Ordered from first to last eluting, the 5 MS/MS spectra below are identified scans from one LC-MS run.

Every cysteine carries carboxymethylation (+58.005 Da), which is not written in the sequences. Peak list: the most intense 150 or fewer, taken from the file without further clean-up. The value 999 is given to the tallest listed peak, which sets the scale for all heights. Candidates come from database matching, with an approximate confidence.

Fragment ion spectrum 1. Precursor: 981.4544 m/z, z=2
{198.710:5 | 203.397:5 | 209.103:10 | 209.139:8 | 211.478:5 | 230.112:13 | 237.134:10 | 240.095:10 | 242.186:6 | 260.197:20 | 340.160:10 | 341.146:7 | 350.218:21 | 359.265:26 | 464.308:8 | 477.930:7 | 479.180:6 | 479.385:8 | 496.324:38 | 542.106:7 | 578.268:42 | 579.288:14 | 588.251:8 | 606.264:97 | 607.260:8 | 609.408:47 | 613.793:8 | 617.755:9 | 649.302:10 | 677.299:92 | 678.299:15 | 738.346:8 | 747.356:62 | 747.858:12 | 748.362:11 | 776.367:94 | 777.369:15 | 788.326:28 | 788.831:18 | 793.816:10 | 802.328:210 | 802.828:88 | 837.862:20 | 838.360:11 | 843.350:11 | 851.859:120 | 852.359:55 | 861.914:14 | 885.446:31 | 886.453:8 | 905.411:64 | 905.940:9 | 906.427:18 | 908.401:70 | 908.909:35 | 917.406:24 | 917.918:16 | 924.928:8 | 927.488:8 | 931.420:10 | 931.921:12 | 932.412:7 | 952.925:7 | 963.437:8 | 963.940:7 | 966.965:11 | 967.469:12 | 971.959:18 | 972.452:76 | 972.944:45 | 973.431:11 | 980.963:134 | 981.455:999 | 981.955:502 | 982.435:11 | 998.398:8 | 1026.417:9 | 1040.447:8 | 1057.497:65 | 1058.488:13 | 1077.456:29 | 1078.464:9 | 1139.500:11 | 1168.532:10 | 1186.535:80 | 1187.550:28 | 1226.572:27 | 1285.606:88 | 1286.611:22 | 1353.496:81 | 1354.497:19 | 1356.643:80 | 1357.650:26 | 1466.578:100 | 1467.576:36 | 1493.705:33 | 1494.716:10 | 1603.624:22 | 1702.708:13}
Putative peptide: [Gln->pyro-Glu]-QQTQHAVEGDCDIHVLK, near certain
Matched intensity: 84%
Backbone bonds with an ion: 13 of 16
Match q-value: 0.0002
From protein: Alpha-2-HS-glycoprotein (AHSG, P12763)
Protein positions: 104-120
Interpreted peaks: 209.103: internal HA, 209.139: internal HV-CO, 230.112: internal QT, 237.134: internal HV, 240.095: b2, 242.186: y2-H2O, 260.197: y2, 341.146: b3, 350.218: internal IHV, 359.265: y3, 496.324: y4, 578.268: a5, 588.251: b5-H2O, 606.264: b5, 609.408: y5, 649.302: a6, 677.299: b6, 678.299: b6+i, 738.346: y13-H2O²⁺, 747.356: y13²⁺, 747.858: y13²⁺+i, 748.362: y13²⁺+2i, 776.367: b7, 777.369: b7+i, 793.816: b14-NH3²⁺, 802.328: b14²⁺, 802.828: b14²⁺+i, 843.350: b15-NH3²⁺, 851.859: b15²⁺, 852.359: b15²⁺+i, 861.914: y15²⁺, 885.446: y7, 886.453: y7+i, 905.411: b8, 908.401: b16²⁺, 908.909: b16²⁺+i, 972.452: prec-H2O²⁺, 981.455: prec²⁺, 981.955: prec²⁺+i, 1057.497: y9, 1077.456: b10, 1078.464: b10+i, 1168.532: y10-H2O, 1186.535: y10, 1285.606: y11, 1286.611: y11+i, 1353.496: b12, 1354.497: b12+i, 1356.643: y12, 1357.650: y12+i, 1466.578: b13, 1467.576: b13+i, 1493.705: y13, 1494.716: y13+i, 1702.708: b15

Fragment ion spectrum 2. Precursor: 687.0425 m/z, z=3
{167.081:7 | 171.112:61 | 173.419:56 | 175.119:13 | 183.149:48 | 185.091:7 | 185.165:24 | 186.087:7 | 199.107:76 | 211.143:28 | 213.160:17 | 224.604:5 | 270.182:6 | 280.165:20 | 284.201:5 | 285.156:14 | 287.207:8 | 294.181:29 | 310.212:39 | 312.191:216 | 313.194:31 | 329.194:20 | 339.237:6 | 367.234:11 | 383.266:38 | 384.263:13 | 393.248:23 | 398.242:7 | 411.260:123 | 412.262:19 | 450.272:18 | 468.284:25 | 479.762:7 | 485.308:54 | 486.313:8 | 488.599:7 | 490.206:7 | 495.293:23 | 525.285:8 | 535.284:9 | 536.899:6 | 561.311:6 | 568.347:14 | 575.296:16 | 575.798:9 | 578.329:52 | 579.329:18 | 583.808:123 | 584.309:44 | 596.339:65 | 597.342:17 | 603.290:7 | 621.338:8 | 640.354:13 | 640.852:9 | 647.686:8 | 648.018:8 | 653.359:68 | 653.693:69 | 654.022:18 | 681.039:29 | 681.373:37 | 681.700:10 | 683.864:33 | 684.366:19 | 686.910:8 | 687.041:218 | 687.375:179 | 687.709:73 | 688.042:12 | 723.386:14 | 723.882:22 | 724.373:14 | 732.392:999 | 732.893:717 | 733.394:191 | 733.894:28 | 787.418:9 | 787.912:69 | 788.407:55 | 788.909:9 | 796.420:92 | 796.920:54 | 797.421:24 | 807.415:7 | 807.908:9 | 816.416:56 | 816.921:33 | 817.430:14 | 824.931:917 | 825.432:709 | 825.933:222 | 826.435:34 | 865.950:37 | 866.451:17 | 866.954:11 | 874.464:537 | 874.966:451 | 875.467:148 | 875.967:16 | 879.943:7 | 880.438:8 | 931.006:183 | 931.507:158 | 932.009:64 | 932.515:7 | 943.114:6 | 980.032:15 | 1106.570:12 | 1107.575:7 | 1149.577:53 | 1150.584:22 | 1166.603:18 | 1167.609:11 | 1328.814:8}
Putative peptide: TPIVGQPSIPGGPVRLCPGR, near certain
Matched intensity: 95%
Backbone bonds with an ion: 14 of 19
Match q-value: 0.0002
From protein: Alpha-2-HS-glycoprotein (AHSG, P12763)
Protein positions: 334-353
Interpreted peaks: 167.081: internal PS-H2O, 171.112: a2, 175.119: y1, 183.149: internal PI-CO, 185.091: internal PS, 185.165: internal IV-CO, 186.087: internal GQ, 199.107: b2, 211.143: internal PI, 213.160: internal IV, 270.182: internal IVG, 285.156: internal VGQ, 294.181: b3-H2O, 310.212: internal PIV, 312.191: b3, 313.194: b3+i, 329.194: y3, 367.234: internal PIVG, 383.266: a4, 393.248: b4-H2O, 398.242: internal IVGQ, 411.260: b4, 412.262: b4+i, 450.272: b5-H2O, 468.284: b5, 490.206: y4, 495.293: internal PIVGQ, 535.284: y10²⁺, 568.347: a6, 575.296: y11-NH3²⁺, 575.798: y11-NH3²⁺+i, 578.329: b6-H2O, 579.329: b6-H2O+i, 583.808: y11²⁺, 584.309: y11²⁺+i, 596.339: b6, 597.342: b6+i, 603.290: y5, 640.354: y12²⁺, 640.852: y12²⁺+i, 653.359: y19³⁺, 653.693: y19³⁺+i, 654.022: y19³⁺+2i, 681.039: prec-H2O³⁺, 681.373: prec-H2O³⁺+i, 683.864: y13²⁺, 684.366: y13²⁺+i, 687.041: prec³⁺, 687.375: prec³⁺+i, 687.709: prec³⁺+2i, 688.042: prec³⁺+3i, 723.386: y14-H2O²⁺, 723.882: y14-NH3²⁺, 732.392: y14²⁺, 732.893: y14²⁺+i, 733.394: y14²⁺+2i, 733.894: y14²⁺+3i, 787.418: y15-H2O²⁺, 787.912: y15-NH3²⁺, 788.407: y15-NH3²⁺+i, 788.909: y15-NH3²⁺+2i, 796.420: y15²⁺, 796.920: y15²⁺+i, 797.421: y15²⁺+2i, 816.416: y16-NH3²⁺, 816.921: y16-NH3²⁺+i, 824.931: y16²⁺, 825.432: y16²⁺+i, 825.933: y16²⁺+2i, 826.435: y16²⁺+3i, 874.464: y17²⁺, 874.966: y17²⁺+i, 875.467: y17²⁺+2i, 875.967: y17²⁺+3i, 931.006: y18²⁺, 931.507: y18²⁺+i, 932.009: y18²⁺+2i, 932.515: y18²⁺+3i, 1149.577: y11-NH3, 1150.584: y11-NH3+i, 1166.603: y11, 1167.609: y11+i

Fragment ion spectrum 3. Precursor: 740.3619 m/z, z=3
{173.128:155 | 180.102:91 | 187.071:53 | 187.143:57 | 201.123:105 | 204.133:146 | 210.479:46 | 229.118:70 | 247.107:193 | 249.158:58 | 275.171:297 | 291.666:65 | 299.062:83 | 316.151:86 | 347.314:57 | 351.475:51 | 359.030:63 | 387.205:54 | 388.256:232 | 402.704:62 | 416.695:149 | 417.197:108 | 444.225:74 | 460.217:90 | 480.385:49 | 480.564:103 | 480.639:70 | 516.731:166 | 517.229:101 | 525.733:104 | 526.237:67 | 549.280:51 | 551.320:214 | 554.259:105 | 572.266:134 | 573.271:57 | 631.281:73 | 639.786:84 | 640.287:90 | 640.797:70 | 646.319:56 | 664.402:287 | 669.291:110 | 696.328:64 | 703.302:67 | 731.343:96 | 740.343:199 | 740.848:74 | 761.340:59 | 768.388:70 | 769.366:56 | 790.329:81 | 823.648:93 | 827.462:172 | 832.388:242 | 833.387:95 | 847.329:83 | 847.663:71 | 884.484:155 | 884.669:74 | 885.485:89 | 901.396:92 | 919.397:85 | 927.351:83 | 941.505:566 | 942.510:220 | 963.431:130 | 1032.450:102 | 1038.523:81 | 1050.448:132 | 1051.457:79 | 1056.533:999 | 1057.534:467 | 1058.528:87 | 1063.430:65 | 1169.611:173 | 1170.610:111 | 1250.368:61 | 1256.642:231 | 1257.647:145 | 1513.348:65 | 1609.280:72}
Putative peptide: IM[Oxidation]KGEADAMSLDGGYLYIAGK, near certain
Matched intensity: 68%
Backbone bonds with an ion: 14 of 20
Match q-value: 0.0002
From protein: Serotransferrin (TF, Q29443)
Protein positions: 403-423
Interpreted peaks: 173.128: internal SL-CO, 187.071: internal GE, 201.123: internal SL, 204.133: y2, 229.118: internal LD, 275.171: y3, 316.151: internal SLD, 388.256: y4, 416.695: b8²⁺, 417.197: b8²⁺+i, 516.731: b10-H2O²⁺, 517.229: b10-H2O²⁺+i, 525.733: b10²⁺, 526.237: b10²⁺+i, 551.320: y5, 631.281: b12-NH3²⁺, 639.786: b12²⁺, 640.287: b12²⁺+i, 646.319: b6, 664.402: y6, 761.340: b7, 768.388: b8-CH4SO, 827.462: y7, 832.388: b8, 833.387: b8+i, 884.484: y8, 885.485: y8+i, 941.505: y9, 942.510: y9+i, 963.431: b9, 1032.450: b10-H2O, 1038.523: y10-H2O, 1050.448: b10, 1051.457: b10+i, 1056.533: y10, 1057.534: y10+i, 1058.528: y10+2i, 1169.611: y11, 1170.610: y11+i, 1256.642: y12, 1257.647: y12+i

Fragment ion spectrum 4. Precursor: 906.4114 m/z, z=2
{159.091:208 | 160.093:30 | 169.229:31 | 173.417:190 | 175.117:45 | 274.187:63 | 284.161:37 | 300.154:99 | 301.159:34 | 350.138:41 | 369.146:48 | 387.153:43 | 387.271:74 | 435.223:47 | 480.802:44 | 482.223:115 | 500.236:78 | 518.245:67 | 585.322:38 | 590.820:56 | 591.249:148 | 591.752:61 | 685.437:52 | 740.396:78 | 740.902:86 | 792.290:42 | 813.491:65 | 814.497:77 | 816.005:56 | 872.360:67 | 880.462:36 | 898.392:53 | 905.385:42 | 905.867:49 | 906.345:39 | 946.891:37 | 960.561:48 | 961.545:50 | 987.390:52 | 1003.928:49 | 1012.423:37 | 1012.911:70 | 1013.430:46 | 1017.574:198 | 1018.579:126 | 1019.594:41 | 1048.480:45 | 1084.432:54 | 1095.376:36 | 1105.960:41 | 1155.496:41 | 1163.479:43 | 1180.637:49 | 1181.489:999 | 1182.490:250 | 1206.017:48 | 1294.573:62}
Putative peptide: ISETSLPPDMYECLR, very likely
Matched intensity: 40%
Backbone bonds with an ion: 6 of 14
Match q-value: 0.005
From protein: Lumican (LUM, P51884)
Protein positions: 316-330
Interpreted peaks: 175.117: y1, 500.236: b5-H2O, 518.245: b5, 591.249: y9²⁺, 591.752: y9²⁺+i, 872.360: y6, 987.390: y7, 1084.432: y8, 1163.479: y9-H2O, 1181.489: y9, 1182.490: y9+i, 1294.573: y10

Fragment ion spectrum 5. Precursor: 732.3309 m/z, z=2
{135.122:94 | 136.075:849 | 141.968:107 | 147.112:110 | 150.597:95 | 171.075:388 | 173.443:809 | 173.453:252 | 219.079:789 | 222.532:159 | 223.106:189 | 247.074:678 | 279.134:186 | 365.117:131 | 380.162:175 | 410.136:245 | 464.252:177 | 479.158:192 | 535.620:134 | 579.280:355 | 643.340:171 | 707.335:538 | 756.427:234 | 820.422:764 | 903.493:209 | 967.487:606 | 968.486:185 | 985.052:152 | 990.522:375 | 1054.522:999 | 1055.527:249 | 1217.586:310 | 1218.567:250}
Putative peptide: DMYSFLQDM[Oxidation]GLK, near certain
Matched intensity: 72%
Backbone bonds with an ion: 8 of 11
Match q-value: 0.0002
From protein: Alpha-2-macroglobulin (A2M, Q7SIH1)
Protein positions: 667-678
Interpreted peaks: 136.075: imm. Y, 147.112: y1, 219.079: a2, 247.074: b2, 410.136: b3, 464.252: y4, 479.158: b4-H2O, 579.280: y5, 643.340: y6-CH4SO, 707.335: y6, 756.427: y7-CH4SO, 820.422: y7, 903.493: y8-CH4SO, 967.487: y8, 968.486: y8+i, 990.522: y9-CH4SO, 1054.522: y9, 1055.527: y9+i, 1217.586: y10

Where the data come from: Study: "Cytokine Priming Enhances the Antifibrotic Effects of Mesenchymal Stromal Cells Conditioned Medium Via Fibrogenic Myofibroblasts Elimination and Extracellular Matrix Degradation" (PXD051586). The sample originates from Homo sapiens. Digestion protease: trypsin. MS/MS acquired on Orbitrap Fusion.